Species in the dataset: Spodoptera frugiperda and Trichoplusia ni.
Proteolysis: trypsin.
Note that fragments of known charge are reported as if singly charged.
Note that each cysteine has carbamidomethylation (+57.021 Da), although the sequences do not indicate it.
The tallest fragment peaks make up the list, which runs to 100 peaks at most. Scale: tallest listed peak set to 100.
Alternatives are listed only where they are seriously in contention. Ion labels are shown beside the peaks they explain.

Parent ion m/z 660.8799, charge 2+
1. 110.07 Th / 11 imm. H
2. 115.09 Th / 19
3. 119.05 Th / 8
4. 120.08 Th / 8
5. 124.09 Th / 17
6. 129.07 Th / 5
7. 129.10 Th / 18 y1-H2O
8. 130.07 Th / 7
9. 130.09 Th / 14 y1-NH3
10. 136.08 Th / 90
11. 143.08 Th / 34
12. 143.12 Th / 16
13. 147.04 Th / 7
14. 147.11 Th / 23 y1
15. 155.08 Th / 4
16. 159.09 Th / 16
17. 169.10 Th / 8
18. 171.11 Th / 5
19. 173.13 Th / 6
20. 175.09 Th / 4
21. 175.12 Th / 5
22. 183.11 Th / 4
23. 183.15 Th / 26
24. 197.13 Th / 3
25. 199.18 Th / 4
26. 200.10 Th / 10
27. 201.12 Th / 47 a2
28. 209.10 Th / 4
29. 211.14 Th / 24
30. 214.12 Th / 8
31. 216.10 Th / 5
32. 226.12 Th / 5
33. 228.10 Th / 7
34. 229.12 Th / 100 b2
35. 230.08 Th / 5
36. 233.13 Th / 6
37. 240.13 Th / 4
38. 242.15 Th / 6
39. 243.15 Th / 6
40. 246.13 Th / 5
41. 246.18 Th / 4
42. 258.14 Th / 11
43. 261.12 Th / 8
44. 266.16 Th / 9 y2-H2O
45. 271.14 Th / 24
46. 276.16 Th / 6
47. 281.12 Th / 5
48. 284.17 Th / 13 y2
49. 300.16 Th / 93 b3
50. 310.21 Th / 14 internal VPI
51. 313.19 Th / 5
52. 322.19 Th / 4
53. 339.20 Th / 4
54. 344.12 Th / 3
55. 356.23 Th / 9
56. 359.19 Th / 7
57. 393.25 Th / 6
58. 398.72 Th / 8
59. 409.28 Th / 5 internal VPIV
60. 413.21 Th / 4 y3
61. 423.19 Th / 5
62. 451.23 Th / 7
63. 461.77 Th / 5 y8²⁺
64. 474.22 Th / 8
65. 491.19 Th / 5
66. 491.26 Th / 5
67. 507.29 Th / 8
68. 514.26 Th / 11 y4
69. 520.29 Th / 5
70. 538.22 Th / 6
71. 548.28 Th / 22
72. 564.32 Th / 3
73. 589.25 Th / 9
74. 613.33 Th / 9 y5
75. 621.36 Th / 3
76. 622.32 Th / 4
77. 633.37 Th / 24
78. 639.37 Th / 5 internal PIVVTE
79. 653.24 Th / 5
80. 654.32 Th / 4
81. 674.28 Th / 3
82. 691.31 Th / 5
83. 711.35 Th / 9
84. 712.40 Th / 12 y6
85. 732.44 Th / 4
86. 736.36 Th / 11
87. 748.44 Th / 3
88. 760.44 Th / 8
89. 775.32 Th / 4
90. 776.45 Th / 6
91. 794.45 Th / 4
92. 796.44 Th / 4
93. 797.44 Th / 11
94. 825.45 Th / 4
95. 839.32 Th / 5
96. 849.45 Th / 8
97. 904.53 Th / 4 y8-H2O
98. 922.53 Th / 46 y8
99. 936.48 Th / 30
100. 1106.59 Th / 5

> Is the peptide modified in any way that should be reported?
Nope.

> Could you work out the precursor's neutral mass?
Computed: 1319.745 Da. Method: (m/z − 1.00728) × 2.

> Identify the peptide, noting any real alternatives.
DLAVPIVVTEHK, 99%

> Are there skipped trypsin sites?
None.

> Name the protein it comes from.
SFRICE_009896 (SFRICE_009896, A0A2H1WXX7, Spodoptera frugiperda), residues 848 to 859.

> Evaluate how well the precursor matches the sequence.
From the calculated m/z, 660.8797, an error of +0.3 ppm follows.

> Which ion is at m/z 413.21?
You are looking at y3 at m/z 413.21, which corresponds to the last 3 residues (EHK), charge 1+.